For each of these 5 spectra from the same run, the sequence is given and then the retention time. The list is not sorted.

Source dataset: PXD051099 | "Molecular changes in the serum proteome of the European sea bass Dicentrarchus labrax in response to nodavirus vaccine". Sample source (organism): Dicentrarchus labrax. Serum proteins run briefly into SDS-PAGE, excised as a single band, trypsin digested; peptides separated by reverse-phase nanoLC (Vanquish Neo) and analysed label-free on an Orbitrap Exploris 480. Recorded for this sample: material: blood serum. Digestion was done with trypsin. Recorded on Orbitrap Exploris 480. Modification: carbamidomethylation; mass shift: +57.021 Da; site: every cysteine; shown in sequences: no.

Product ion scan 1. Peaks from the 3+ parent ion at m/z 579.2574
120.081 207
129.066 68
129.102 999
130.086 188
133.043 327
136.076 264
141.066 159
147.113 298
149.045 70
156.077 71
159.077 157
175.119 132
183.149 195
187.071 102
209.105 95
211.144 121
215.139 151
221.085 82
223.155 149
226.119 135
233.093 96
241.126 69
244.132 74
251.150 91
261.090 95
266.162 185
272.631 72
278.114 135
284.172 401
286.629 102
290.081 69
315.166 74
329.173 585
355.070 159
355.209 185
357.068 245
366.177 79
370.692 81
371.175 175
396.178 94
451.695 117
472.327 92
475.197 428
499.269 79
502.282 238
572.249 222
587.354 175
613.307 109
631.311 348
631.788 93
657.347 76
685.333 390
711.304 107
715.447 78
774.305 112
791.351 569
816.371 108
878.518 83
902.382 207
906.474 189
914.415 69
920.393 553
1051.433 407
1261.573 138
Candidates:
  ADKCPLMECEFAHK	confident, 99%
Peak assignments: immonium F at 120.081, y1-18 at 129.102, y1-17 at 130.086, immonium C(cam) at 133.043, y1 at 147.113, a2 at 159.077, int(PL-28) at 183.149, b2 at 187.071, int(AH) at 209.105, int(PL) at 211.144, int(ME-28) at 233.093, int(ME) at 261.090, y2-18 at 266.162, b5-17^2+ at 278.114, y2 at 284.172, b5^2+ at 286.629, int(EC) at 290.081, b3 at 315.166, y3 at 355.209, int(CPL) at 371.175, y6^2+ at 396.178, y7-18^2+ at 451.695, b4 at 475.197, int(KCPL) at 499.269, y4 at 502.282, b5 at 572.249, y5-18 at 613.307, b6 at 685.333, y11^2+ at 711.304, y6 at 791.351, b7 at 816.371, y7-18 at 902.382, y7 at 920.393, y8 at 1051.433, y10 at 1261.573
RT (min): 37.2

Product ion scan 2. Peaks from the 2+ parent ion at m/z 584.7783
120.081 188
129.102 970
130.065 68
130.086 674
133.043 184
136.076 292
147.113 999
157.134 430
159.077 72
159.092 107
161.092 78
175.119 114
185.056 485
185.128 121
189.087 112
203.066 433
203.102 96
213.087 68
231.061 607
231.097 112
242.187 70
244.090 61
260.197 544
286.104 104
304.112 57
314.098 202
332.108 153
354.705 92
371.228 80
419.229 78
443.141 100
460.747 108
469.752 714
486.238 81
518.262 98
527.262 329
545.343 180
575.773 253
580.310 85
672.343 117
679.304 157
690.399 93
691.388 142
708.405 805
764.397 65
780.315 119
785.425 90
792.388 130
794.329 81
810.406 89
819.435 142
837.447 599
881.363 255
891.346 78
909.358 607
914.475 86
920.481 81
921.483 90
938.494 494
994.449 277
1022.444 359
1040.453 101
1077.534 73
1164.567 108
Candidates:
  DDTEYRELK	confident, 99%
Peak assignments: y1-18 at 129.102, y1-17 at 130.086, immonium Y at 136.076, y1 at 147.113, a2 at 203.066, int(TE-28) at 203.102, int(TE-18) at 213.087, b2 at 231.061, int(TE) at 231.097, y2-18 at 242.187, y2 at 260.197, a3 at 304.112, b3-18 at 314.098, b3 at 332.108, y5^2+ at 354.705, y3-18 at 371.228, y6^2+ at 419.229, b4-18 at 443.141, y7-18^2+ at 460.747, y7^2+ at 469.752, y8-18^2+ at 518.262, y8^2+ at 527.262, y4 at 545.343, precursor-18^2+ at 575.773, y5-18 at 690.399, y5 at 708.405, b6 at 780.315, y6-18 at 819.435, y6 at 837.447, a7 at 881.363, b7-18 at 891.346, b7 at 909.358, y7-18 at 920.481, y7-18 13C at 921.483, y7 at 938.494, a8 at 994.449, b8 at 1022.444
RT (min): 48.1

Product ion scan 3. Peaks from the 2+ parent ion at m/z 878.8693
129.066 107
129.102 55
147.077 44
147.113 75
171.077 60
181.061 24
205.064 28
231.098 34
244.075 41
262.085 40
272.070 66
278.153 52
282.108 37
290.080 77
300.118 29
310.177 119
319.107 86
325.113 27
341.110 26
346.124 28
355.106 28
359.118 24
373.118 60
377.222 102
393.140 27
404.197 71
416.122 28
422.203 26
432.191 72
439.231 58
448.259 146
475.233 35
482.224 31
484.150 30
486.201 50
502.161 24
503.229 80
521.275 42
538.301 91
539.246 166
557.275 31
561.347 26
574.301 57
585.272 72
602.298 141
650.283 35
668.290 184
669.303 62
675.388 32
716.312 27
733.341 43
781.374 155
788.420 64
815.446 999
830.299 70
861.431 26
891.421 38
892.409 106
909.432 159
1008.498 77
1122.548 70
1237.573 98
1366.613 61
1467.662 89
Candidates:
  ECTEDNVQIEGGDYK	confident, 99%
Peak assignments: y1-18 at 129.102, y1 at 147.113, a2 at 262.085, b2-18 at 272.070, b2 at 290.080, y2 at 310.177, int(EDN-18) at 341.110, int(TED) at 346.124, int(EDN) at 359.118, b3-18 at 373.118, int(GGDY) at 393.140, y4 at 482.224, b4-18 at 502.161, y5 at 539.246, y6-18 at 650.283, y6 at 668.290, y7 at 781.374, b7-18 at 830.299, y8-18 at 891.421, y8-17 at 892.409, y8 at 909.432, y9 at 1008.498, y10 at 1122.548, y11 at 1237.573, y12 at 1366.613, y13 at 1467.662
RT (min): 36.4

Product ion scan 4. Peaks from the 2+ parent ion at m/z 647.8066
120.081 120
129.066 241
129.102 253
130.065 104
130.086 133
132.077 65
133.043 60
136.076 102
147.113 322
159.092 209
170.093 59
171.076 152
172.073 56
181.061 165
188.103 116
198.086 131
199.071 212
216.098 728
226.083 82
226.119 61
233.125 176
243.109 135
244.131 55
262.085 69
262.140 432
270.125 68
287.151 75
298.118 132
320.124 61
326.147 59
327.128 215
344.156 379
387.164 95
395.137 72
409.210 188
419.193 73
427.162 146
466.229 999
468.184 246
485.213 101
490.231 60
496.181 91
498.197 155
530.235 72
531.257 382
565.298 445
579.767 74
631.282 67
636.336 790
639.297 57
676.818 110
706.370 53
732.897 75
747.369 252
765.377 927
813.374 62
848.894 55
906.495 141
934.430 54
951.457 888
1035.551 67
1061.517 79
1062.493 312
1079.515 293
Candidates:
  TNQWEAVGFDK	confident, 99%
Peak assignments: immonium F at 120.081, y1-18 at 129.102, y1-17 at 130.086, y1 at 147.113, immonium W at 159.092, a2 at 188.103, b2-18 at 198.086, b2-17 at 199.071, b2 at 216.098, int(NQ) at 243.109, y2-18 at 244.131, y2 at 262.140, int(GFD) at 320.124, b3-18 at 326.147, b3-17 at 327.128, b3 at 344.156, int(WEA) at 387.164, y3 at 409.210, int(VGFD) at 419.193, y4 at 466.229, b4 at 530.235, y9-18^2+ at 531.257, y5 at 565.298, y6 at 636.336, precursor-17^2+ at 639.297, y7-18 at 747.369, y7 at 765.377, y8-17 at 934.430, y8 at 951.457, y9-17 at 1062.493, y9 at 1079.515
RT (min): 53.4

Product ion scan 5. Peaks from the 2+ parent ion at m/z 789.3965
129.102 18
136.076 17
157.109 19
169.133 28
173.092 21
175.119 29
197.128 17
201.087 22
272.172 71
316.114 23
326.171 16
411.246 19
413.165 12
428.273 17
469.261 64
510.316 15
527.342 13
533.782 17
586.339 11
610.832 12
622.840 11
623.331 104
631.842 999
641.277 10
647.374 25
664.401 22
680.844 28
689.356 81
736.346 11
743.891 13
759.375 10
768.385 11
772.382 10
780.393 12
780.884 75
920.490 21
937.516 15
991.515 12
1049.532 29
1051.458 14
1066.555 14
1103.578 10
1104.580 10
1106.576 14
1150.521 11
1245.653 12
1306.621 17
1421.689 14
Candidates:
  AEDPVECLHVRPR	confident, 99%
Peak assignments: y1-18 at 157.109, int(PV-28) at 169.133, a2 at 173.092, y1 at 175.119, int(PV) at 197.128, b2 at 201.087, y2 at 272.172, b3 at 316.114, int(PVE) at 326.171, y3-17 at 411.246, b4 at 413.165, y3 at 428.273, y7^2+ at 469.261, y4-17 at 510.316, y4 at 527.342, y8^2+ at 533.782, y10-18^2+ at 622.840, y10-17^2+ at 623.331, y10^2+ at 631.842, b6 at 641.277, y5-17 at 647.374, y5 at 664.401, y11-17^2+ at 680.844, y11^2+ at 689.356, int(PVECLH) at 736.346, precursor-18^2+ at 780.393, precursor-17^2+ at 780.884, y7-17 at 920.490, y7 at 937.516, y8-17 at 1049.532, b9 at 1051.458, y8 at 1066.555, b10 at 1150.521, y10-17 at 1245.653, b11 at 1306.621
RT (min): 59.6